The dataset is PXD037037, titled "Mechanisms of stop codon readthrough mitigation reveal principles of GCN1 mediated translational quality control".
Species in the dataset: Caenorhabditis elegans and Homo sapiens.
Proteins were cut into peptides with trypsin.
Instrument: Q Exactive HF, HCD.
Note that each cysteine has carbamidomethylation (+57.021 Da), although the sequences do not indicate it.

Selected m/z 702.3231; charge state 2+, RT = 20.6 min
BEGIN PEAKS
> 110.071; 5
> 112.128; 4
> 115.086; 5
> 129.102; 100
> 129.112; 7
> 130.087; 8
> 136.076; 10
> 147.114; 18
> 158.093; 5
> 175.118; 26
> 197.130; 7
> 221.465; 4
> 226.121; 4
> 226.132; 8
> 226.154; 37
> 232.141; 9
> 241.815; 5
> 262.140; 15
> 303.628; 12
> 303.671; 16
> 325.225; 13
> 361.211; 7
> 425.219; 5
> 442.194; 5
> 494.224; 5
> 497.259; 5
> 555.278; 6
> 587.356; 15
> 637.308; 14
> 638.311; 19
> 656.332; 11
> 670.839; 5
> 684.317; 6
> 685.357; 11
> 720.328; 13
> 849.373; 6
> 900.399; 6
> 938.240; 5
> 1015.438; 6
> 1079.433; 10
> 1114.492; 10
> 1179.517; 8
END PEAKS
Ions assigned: 147.114 = y1 +K | 262.140 = y2 +D | 361.211 = y3 +V | 720.328 = y6 +PM[+15.9949]D | 849.373 = y7 +E | 1079.433 = y9 +DD | 226.154 = b2 +PK | 325.225 = b3 +V | 555.278 = b5 +DD | 684.317 = b6 +E | 129.102 = y1-H2O | 130.087 = y1-NH3 | 900.399 = y8-CH4SO | 1114.492 = y10-CH4SO | 656.332 = a6
Call: PKVDDEPM[+15.9949]DVDK (confidence 0.99)
Precursor error: +2.2 ppm; Protein match: Protein Red (IK, Q13123); Residues: 387-398; Neutral mass: 1402.632 Da; Order not fixed by the main ion series: P1-K2, P7-D9